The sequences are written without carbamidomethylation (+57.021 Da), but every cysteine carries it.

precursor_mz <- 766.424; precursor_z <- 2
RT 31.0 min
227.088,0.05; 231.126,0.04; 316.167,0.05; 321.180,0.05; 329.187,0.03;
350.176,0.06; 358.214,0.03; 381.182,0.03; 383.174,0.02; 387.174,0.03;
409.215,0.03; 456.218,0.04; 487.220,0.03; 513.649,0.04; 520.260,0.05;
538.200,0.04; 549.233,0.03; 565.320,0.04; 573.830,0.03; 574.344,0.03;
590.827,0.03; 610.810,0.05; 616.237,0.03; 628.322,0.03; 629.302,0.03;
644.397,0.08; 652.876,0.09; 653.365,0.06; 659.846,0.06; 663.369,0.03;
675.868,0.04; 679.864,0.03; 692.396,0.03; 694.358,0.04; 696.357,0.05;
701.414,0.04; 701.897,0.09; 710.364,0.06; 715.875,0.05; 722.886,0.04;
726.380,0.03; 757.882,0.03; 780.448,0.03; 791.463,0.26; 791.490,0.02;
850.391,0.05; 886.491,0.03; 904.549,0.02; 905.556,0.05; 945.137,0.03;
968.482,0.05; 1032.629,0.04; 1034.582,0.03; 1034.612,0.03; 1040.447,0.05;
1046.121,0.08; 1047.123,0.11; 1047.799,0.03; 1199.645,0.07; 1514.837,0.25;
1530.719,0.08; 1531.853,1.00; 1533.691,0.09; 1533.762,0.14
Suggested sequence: INSANQIFNNKLR (90%)
Cleavages seen: 3 of 12
Residues whose order the peaks leave open: I1-A4, N5-Q6, F8-R13
Peaks accounted for:
565.320: y(9)-NH3^2
573.830: y(9)^2
791.463: y(6)
904.549: y(7)

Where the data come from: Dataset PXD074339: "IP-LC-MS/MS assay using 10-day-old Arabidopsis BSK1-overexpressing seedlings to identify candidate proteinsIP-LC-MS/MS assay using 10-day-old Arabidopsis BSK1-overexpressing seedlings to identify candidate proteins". The sample comes from Arabidopsis thaliana. The digestion used trypsin. The spectra come from timsTOF Pro, and fragmentation was by CID.